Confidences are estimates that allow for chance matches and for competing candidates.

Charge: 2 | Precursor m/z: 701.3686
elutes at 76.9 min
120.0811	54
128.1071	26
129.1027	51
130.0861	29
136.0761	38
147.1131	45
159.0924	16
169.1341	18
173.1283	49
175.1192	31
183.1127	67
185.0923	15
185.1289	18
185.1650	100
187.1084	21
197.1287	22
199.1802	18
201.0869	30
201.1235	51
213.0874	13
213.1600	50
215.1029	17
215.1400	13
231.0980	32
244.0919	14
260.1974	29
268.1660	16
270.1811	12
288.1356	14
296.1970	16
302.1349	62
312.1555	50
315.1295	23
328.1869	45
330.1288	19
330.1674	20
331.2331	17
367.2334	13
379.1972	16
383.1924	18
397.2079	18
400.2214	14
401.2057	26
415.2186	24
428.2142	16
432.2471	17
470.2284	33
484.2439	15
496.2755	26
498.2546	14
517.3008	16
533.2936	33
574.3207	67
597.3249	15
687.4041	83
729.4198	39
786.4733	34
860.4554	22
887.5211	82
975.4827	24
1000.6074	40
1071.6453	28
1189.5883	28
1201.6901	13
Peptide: IVDVDMPVTGDIK
Certainty: firm, 99%
PTMs: none
Calculated monoisotopic mass: 1400.7221 Da
Share of listed intensity explained: 30%
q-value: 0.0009
Interpreted peaks:
147.1131,y1
260.1974,y2
432.2471,y4
533.2936,y5
729.4198,y7
860.4554,y8
975.4827,y9
1189.5883,y11
213.1600,b2
328.1869,b3
129.1027,y1-H2O
130.0861,y1-NH3
415.2186,y4-NH3
185.1650,a2
330.1288,int. DVD
470.2284,int. PVTGD

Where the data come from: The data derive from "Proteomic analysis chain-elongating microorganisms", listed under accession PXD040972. Recorded for this sample: organism: Clostridium kluyveri-dominated enrichment culture; material: cell pellet; medium: mineral medium. Enzyme used for proteolysis: trypsin. Recorded with HCD fragmentation (instrument: Q Exactive).